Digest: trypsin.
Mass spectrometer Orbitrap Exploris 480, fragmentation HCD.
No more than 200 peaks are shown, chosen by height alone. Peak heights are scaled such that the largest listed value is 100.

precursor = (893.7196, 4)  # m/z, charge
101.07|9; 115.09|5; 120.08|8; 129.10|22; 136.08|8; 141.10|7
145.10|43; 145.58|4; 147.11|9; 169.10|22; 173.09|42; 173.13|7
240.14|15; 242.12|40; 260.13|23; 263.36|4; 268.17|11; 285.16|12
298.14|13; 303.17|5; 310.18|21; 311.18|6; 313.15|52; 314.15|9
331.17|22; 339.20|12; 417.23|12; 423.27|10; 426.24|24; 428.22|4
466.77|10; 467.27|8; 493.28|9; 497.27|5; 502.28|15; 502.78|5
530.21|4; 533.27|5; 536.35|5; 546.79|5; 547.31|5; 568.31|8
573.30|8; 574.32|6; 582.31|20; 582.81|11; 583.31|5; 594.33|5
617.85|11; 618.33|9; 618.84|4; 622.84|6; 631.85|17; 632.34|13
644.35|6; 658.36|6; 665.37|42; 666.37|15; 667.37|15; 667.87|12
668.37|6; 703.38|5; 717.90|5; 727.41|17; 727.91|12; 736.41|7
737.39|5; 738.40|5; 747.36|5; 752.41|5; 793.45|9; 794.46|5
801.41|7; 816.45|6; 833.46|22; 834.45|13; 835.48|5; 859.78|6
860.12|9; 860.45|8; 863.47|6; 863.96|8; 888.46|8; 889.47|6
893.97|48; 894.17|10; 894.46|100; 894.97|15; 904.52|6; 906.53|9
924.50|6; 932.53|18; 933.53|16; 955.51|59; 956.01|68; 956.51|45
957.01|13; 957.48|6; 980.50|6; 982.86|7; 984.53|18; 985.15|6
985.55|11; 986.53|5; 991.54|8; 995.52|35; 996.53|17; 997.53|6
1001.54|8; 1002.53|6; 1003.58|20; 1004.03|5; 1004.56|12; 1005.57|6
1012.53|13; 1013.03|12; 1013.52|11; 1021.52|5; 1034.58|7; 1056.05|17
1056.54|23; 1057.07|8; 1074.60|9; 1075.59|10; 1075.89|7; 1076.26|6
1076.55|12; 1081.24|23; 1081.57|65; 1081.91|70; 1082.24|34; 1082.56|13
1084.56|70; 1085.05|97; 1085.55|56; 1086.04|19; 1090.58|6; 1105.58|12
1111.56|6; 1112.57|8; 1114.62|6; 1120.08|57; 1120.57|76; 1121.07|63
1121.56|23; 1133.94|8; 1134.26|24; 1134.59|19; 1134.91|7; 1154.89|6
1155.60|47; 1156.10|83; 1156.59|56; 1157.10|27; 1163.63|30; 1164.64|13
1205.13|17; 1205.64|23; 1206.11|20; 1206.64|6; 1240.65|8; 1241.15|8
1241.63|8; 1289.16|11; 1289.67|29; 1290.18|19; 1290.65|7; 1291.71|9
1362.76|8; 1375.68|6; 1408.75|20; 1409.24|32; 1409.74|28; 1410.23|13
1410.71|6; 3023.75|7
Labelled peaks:
- y1 +K, 147.11
- y2 +Y, 310.18
- y3 +L, 423.27
- y4 +L, 536.35
- y6 +QE, 793.45
- y7 +I, 906.53
- y8 +Q, 1034.58
- y9 +E, 1163.63
- y10 +K, 1291.71
- y11 +A, 1362.76
- y14²⁺ +YEA, 863.47
- y16²⁺ +PS, 955.51
- y17²⁺ +N, 1012.53
- y18²⁺ +S, 1056.05
- y19²⁺ +G, 1084.56
- y20²⁺ +A, 1120.08
- y21²⁺ +A, 1155.60
- y22²⁺ +V, 1205.13
- y23²⁺ +A, 1240.65
- y24²⁺ +P, 1289.16
- y24³⁺, 859.78
- y27²⁺ +PAA, 1408.75
- y31³⁺, 1081.24
- y33³⁺ +SA, 1133.94
- b2 +TA, 173.09
- b3 +S, 260.13
- b4 +A, 331.17
- b5 +P, 428.22
- b10, 924.50
- b11 +A, 995.52
- b12²⁺ +P, 546.79
- b13²⁺ +A, 582.31
- b14²⁺ +V, 631.85
- b15²⁺ +A, 667.37
- y1-H2O, 129.10
- y17-NH3²⁺, 1004.03
- y20-NH3²⁺, 1111.56
- b3-H2O, 242.12
- b4-H2O, 313.15
- b13-H2O²⁺, 573.30
- b14-H2O²⁺, 622.84
- b15-H2O²⁺, 658.36
- a2, 145.10
- a4, 303.17
- internal AP-CO, 141.10
- internal AP, 169.10
- internal APA, 240.14
- internal PAV, 268.17
- internal PAE, 298.14
- internal AAPA, 311.18
- internal APAV, 339.20
- internal PAEK, 426.24
- internal PAVAAG, 467.27
- internal PAEKPA, 594.33
- imm Q, 101.07
- imm Y, 136.08
- b4-H2O M+1, 314.15
- b13²⁺ M+1, 582.81
- b13²⁺ M+2, 583.31
- b15²⁺ M+1, 667.87
- b15²⁺ M+2, 668.37
- y24³⁺ M+1, 860.12
- y24³⁺ M+2, 860.45
- y16²⁺ M+1, 956.01
- y16²⁺ M+2, 956.51
- y16²⁺ M+3, 957.01
- b11 M+1, 996.53
- b11 M+2, 997.53
- y17²⁺ M+1, 1013.03
- y18²⁺ M+1, 1056.54
- y31³⁺ M+1, 1081.57
- y31³⁺ M+2, 1081.91
- y31³⁺ M+3, 1082.24
- y20²⁺ M+1, 1120.57
- y20²⁺ M+2, 1121.07
- y20²⁺ M+3, 1121.56
- y21²⁺ M+1, 1156.10
- y21²⁺ M+2, 1156.59
- y21²⁺ M+3, 1157.10
- y22²⁺ M+1, 1205.64
- y23²⁺ M+1, 1241.15
- y27²⁺ M+1, 1409.24
- y27²⁺ M+2, 1409.74
- y27²⁺ M+3, 1410.23
Putative IDs: {"TASAPAEKPAAPAVAAGSNPSYEAAKEQIQELLYK": "99%"}
Modifications: none; Precursor mass error: +8.0 ppm; Matched intensity: 61%; Neutral mass: 3570.849 Da; Stretches of unproven order: T1-A2, A6-K8, P9-A10, P20-S21, Y22-A24, Q30-E31